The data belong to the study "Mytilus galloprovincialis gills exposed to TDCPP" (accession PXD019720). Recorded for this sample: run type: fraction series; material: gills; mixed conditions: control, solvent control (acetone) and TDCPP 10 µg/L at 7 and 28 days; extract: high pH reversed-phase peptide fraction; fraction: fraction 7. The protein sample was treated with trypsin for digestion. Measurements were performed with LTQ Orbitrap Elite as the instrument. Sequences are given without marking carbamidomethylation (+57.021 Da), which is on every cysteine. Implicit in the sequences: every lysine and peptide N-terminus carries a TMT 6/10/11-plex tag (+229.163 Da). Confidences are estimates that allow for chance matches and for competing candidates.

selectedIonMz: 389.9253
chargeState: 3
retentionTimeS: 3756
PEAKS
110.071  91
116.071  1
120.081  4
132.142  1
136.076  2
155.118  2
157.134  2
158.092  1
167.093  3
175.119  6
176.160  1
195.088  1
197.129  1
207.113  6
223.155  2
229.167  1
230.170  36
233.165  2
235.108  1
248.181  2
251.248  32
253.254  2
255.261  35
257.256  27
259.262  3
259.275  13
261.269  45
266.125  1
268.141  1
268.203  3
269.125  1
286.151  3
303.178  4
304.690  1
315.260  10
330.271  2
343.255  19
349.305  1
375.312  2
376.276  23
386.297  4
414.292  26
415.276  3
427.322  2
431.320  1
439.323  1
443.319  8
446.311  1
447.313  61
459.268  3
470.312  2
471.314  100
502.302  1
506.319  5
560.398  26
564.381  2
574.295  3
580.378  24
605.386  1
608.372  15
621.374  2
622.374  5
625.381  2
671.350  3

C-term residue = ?
Lysine, K.

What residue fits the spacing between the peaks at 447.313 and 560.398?
The spacing comes out at 113.085. That corresponds to leucine or isoleucine (L/I), residue mass 113.084.

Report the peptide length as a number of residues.
A total of 7 residues.

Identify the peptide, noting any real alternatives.
LAGHLAK - almost certain

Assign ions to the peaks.
376.276 y(1) +K, 447.313 y(2) +A, 560.398 y(3) +L, 343.255 b(1) +L, 414.292 b(2) +A, 471.314 b(3) +G, 608.372 b(4) +H, 304.690 b(4)++, 315.260 a(1), 386.297 a(2), 443.319 a(3), 580.378 a(4), 167.093 GH-CO internal, 195.088 GH internal, 266.125 AGH internal, 110.071 immonium H, 230.170 whole tag

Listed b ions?
b1, b2, b3 and b4.

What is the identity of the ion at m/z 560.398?
The ion at m/z 560.398 is y(3), corresponding to the last 3 residues (LAK), charge 1+.

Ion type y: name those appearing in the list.
y1, y2 and y3.

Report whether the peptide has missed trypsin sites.
No.